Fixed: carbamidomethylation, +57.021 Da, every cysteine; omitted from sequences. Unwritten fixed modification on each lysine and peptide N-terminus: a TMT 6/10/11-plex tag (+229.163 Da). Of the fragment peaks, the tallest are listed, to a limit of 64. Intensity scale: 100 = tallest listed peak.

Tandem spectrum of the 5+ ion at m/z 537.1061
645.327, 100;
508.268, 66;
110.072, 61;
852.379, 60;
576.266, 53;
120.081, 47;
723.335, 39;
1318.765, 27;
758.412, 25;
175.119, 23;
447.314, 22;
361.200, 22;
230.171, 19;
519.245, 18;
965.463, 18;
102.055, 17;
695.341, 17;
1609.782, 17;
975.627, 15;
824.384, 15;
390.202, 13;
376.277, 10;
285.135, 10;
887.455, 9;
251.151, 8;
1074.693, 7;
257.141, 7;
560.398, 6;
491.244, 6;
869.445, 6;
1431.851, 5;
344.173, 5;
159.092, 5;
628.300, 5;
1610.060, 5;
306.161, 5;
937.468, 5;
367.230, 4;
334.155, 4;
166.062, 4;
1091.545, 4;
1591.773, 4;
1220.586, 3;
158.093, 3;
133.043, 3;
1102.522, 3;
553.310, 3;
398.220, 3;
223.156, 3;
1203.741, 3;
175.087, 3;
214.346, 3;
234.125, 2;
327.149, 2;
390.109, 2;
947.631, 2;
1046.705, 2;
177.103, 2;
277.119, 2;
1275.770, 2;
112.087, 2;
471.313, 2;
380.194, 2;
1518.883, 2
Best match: TLSSKVEDLSTCNDLIAK (0.90)
Modified residues: only the fixed ones
Chemical formula: C107[13C]12H204N25[15N]3O38S
Mass error: +0.6 ppm
Explained intensity: 16%
Cleavages seen: 9 of 17
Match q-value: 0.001
Organism: Homo sapiens
Precursor neutral mass: 2680.494 Da
Residues whose order the peaks leave open: T1-K5, T11-L15
Annotated peaks: y1 at 376.277, y2 at 447.314, y3 at 560.398, b5 at 975.627, b6 at 1074.693, b7 at 1203.741, b8 at 1318.765, b9 at 1431.851, b10 at 1518.883, a5 at 947.631, a6 at 1046.705, Imm-E at 102.055, Imm-C(cam) at 133.043, tag ion at 230.171

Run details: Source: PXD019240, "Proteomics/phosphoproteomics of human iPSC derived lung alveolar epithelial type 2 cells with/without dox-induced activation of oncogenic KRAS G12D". The sample was taken from Homo sapiens. Sample details: strain: iPSC line with NKX2-1 GFP and SFTPC tdTomato reporters; material: iPSC-derived alveolar epithelial type 2 cells; genotype: doxycycline-inducible KRAS G12D in AAVS1; extract: whole proteome; tmt mix: doxycycline vs vehicle. Protease for the digest: trypsin. The instrument was Q Exactive HF-X. Fragment peaks have been charge-reduced to 1+ wherever their charge could be determined.